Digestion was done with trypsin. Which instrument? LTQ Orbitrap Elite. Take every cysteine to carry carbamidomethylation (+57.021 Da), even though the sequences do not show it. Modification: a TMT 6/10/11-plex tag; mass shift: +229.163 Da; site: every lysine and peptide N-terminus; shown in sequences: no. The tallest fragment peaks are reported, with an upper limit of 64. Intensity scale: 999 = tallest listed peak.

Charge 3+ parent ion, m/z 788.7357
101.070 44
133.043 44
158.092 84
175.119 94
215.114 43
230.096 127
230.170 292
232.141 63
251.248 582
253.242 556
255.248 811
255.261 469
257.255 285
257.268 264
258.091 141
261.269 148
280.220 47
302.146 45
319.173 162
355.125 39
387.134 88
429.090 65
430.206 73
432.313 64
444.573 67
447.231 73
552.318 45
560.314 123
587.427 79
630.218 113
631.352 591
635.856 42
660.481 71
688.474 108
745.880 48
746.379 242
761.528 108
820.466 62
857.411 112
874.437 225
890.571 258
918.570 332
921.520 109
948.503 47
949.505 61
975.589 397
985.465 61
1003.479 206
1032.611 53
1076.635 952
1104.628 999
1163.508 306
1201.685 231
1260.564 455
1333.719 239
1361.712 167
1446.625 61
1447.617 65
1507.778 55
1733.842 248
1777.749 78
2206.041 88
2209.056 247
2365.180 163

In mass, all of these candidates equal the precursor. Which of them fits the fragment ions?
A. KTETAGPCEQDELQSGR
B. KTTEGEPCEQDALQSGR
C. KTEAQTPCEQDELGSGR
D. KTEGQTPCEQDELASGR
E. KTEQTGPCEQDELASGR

The peptide is KTTEGEPCEQDALQSGR (B).

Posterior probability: 0.99
Peaks accounted for: y1 at 175.119; y2 at 232.141; y3 at 319.173; y4 at 447.231; y5 at 560.314; y6 at 631.352; y7 at 746.379; y8 at 874.437; y9 at 1003.479; y10 at 1163.508; y11 at 1260.564; y13 at 1446.625; y16 at 1777.749; b1 at 587.427; b2 at 688.474; b4 at 918.570; b5 at 975.589; b6 at 1104.628; b7 at 1201.685; b8 at 1361.712; b9++ at 745.880; b11 at 1733.842; y1-NH3 at 158.092; y2-NH3 at 215.114; y3-NH3 at 302.146; y4-NH3 at 430.206; y8-NH3 at 857.411; y9-H2O at 985.465; a2 at 660.481; a3 at 761.528; a4 at 890.571; a6 at 1076.635; a8 at 1333.719; PC-CO internal at 230.096; PC internal at 258.091; EPC internal at 387.134; PCEQD internal at 630.218; Imm-Q at 101.070; Imm-C(cam) at 133.043; whole tag at 230.170; y13 iso1 at 1447.617